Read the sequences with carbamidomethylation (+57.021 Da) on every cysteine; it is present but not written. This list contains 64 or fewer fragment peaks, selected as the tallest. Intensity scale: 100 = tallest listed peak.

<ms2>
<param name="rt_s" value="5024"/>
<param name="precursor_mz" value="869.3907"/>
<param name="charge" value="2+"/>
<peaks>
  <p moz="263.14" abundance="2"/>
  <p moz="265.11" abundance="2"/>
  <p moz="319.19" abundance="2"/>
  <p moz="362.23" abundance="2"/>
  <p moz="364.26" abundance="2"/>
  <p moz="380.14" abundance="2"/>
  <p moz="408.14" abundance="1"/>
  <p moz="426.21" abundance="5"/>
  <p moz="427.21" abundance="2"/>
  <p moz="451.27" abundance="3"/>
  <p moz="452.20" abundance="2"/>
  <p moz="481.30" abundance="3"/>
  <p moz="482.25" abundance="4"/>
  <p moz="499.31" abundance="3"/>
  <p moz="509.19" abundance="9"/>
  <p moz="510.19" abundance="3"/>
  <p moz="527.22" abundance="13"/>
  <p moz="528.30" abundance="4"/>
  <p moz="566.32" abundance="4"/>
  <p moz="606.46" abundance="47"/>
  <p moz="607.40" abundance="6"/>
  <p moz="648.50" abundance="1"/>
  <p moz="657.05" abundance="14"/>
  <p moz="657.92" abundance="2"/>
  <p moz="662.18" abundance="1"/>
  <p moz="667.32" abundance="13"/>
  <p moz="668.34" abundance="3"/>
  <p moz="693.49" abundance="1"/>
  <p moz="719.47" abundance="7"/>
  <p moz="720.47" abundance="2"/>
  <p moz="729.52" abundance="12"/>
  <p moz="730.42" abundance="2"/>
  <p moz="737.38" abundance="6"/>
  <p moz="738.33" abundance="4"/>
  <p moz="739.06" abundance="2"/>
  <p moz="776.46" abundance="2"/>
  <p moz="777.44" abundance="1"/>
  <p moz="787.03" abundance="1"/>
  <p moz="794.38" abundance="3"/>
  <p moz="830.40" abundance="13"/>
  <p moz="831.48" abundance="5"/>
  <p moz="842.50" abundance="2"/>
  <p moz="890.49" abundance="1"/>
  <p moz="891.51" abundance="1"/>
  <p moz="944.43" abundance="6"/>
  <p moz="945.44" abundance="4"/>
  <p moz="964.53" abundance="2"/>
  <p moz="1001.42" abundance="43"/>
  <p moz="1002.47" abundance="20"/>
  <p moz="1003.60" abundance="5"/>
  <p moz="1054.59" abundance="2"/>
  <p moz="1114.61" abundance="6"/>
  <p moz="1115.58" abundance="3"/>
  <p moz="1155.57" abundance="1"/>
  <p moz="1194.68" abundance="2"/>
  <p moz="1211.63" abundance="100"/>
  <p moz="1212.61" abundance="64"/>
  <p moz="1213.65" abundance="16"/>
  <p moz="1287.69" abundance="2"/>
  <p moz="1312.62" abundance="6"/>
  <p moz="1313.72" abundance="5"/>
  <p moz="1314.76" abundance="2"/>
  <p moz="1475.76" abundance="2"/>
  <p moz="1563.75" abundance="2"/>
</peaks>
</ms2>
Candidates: {"FDYTPIGNYTDFER": "99%"}
Modified residues: none
Monoisotopic mass: 1736.7682 Da
Precursor mass error: -0.8 ppm
Matched intensity: 84%
Cleavages seen: 10 of 13
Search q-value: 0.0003
Protein: Serine protease, subtilase family active site (mhp287, Q601B5)
Location: 167-180
Measured neutral mass: 1736.767 Da
Residues the ladder does not order: F1-D2, F12-R14
Fragment assignments:
263.14 → b2+
408.14 → b3-H2O+
426.21 → b3+
451.27 → y3+
499.31 → a4+
509.19 → b4-H2O+
527.22 → b4+
528.30 → b4+ isotope
566.32 → y4+
606.46 → y10++
657.05 → y11++
667.32 → y5+
668.34 → y5+ isotope
719.47 → b6-H2O+
720.47 → b6-H2O+ isotope
729.52 → y12-H2O++
737.38 → b6+
794.38 → b7+
830.40 → y6+
831.48 → y6+ isotope
944.43 → y7+
945.44 → y7+ isotope
1001.42 → y8+
1002.47 → y8+ isotope
1054.59 → b9-NH3+
1114.61 → y9+
1115.58 → y9+ isotope
1194.68 → y10-NH3+
1211.63 → y10+
1212.61 → y10+ isotope
1312.62 → y11+
1313.72 → y11+ isotope

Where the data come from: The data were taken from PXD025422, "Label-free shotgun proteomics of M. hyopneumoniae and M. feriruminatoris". Species in the dataset: Mesomycoplasma hyopneumoniae 232 and Mycoplasma feriruminatoris. Protease: trypsin. Run on LTQ Orbitrap Velos, fragmented with CID. Fragments were measured at unit resolution, so match them within 0.5 m/z.